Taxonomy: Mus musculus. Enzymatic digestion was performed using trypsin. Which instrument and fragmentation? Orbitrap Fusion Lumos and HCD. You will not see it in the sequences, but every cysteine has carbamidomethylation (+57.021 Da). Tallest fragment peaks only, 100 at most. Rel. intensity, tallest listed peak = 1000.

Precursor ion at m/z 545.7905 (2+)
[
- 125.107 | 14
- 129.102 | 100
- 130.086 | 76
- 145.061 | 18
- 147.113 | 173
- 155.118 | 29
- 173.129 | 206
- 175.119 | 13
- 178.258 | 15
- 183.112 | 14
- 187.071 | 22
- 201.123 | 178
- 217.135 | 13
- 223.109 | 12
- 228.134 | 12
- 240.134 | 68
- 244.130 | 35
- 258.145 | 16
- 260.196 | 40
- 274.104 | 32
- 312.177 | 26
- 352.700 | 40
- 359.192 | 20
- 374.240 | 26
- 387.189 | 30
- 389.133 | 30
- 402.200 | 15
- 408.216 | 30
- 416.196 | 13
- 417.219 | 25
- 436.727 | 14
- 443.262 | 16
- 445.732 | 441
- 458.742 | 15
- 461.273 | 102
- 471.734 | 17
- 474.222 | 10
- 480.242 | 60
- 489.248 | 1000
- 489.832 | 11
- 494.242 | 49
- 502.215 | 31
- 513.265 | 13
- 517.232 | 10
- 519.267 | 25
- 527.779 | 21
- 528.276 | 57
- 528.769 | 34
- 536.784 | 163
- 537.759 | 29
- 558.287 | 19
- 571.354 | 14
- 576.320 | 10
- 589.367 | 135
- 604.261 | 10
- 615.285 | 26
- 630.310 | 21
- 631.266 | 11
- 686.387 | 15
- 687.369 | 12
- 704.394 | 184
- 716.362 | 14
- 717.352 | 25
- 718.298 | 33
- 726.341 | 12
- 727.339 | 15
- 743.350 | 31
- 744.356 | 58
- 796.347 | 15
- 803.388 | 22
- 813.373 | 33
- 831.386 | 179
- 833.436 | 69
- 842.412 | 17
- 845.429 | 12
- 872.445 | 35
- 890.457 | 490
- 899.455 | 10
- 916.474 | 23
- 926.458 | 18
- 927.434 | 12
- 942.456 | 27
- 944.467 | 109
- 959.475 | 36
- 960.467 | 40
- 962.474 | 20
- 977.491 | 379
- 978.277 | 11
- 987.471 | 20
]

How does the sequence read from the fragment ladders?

The 2+ precursor ion, m/z 545.7905, has neutral mass 1089.566 Da.

y ladder (C-terminus first), start = water + proton (19.018):
y1 147.113: +128.095 = K
y2 260.196: +113.083 = L/I
y3 374.240: +114.044 = N
y4 461.273: +87.033 = S
y5 589.367: +128.094 = K
y6 704.394: +115.027 = D
y7 833.436: +129.042 = E
y8 890.457: +57.021 = G
y9 977.491: +87.034 = S
Subtract the last y ion from the whole peptide (MH+): 113.08 = L/I

b ladder, read from the N-terminal end, beginning with a proton (1.007):
b2 201.123: +200.116 = possibly L/I + S, or T + V (order not shown)
b3 258.145: +57.022 = G
b4 387.189: +129.044 = E
b5 502.215: +115.026 = D
b6 630.310: +128.095 = K
b8 831.386: +201.076 = possibly N + S (order not shown)
b9 944.467: +113.081 = L/I
From the end of the b ladder to the whole peptide (MH+, less water): 128.10 = K

So the match is LSGEDKSNIK, and its mass works out to 1089.567 Da. Caveat: nothing in these steps tells L from I.

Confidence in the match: 99%
Peak annotations: [(129.102, "y1-18"), (130.086, "y1-17"), (145.061, "int(SG)"), (147.113, "y1"), (173.129, "a2"), (183.112, "b2-18"), (187.071, "int(GE)"), (201.123, "b2"), (228.134, "int(NI)"), (240.134, "b3-18"), (244.130, "int(DK)"), (258.145, "b3"), (260.196, "y2"), (274.104, "int(SGE)"), (352.700, "y6(2+)"), (359.192, "a4"), (374.240, "y3"), (387.189, "b4"), (389.133, "int(SGED)"), (408.216, "y7-18(2+)"), (416.196, "b8(2+)"), (417.219, "y7(2+)"), (436.727, "y8-18(2+)"), (443.262, "y4-18"), (445.732, "y8(2+)"), (461.273, "y4"), (474.222, "a5"), (480.242, "y9-18(2+)"), (489.248, "y9(2+)"), (502.215, "b5"), (536.784, "precursor-18(2+)"), (571.354, "y5-18"), (589.367, "y5"), (630.310, "b6"), (686.387, "y6-18"), (687.369, "y6-17"), (704.394, "y6"), (803.388, "a8"), (813.373, "b8-18"), (831.386, "b8"), (833.436, "y7"), (872.445, "y8-18"), (890.457, "y8"), (916.474, "a9"), (926.458, "b9-18"), (927.434, "b9-17"), (944.467, "b9"), (959.475, "y9-18"), (960.467, "y9-17"), (977.491, "y9")]